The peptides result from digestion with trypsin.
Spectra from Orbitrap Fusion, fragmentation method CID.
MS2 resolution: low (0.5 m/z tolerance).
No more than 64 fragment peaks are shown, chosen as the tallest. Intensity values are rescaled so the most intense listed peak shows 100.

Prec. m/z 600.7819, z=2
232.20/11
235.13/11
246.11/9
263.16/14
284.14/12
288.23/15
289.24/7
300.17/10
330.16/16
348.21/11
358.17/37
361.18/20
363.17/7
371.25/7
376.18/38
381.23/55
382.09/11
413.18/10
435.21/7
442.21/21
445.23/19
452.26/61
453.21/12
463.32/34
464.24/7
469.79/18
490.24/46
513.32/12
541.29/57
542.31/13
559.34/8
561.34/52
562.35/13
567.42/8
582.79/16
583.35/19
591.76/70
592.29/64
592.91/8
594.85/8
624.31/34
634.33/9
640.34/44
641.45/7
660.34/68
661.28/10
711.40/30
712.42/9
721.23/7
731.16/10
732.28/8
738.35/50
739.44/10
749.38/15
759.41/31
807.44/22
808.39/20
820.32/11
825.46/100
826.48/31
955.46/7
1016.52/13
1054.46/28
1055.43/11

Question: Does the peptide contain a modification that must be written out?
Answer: Yes, this peptide carries formylation on the N-terminus.

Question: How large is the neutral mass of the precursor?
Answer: 1199.549 Da, the result of (m/z minus 1.00728) times 2.

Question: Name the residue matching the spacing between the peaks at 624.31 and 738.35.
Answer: The peaks are 114.04 apart, matching asparagine (N) with residue mass 114.04.

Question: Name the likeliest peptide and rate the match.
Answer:
- [+27.9949]-FSLSNGDAPHK	good

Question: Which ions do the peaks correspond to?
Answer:
284.14 → y2
381.23 → y3
452.26 → y4
567.42 → y5
624.31 → y6
738.35 → y7
825.46 → y8
413.18 → y8++
469.79 → y9++
513.32 → y10++
263.16 → b2
376.18 → b3
463.32 → b4
634.33 → b6
749.38 → b7
820.32 → b8
1054.46 → b10
363.17 → y3-H2O
358.17 → b3-H2O
445.23 → b4-H2O
559.34 → b5-H2O
235.13 → a2
348.21 → a3
591.76 → prec-H2O++
382.09 → y3 13C
453.21 → y4 13C
464.24 → b4 13C
739.44 → y7 13C
826.48 → y8 13C
1055.43 → b10 13C

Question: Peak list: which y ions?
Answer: y2, y3, y4, y5, y6, y7, y8, y9 and y10.

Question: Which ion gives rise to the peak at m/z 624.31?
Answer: Ion y6 is the peak at m/z 624.31: the last 6 residues (GDAPHK), charge 1+.

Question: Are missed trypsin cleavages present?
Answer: No.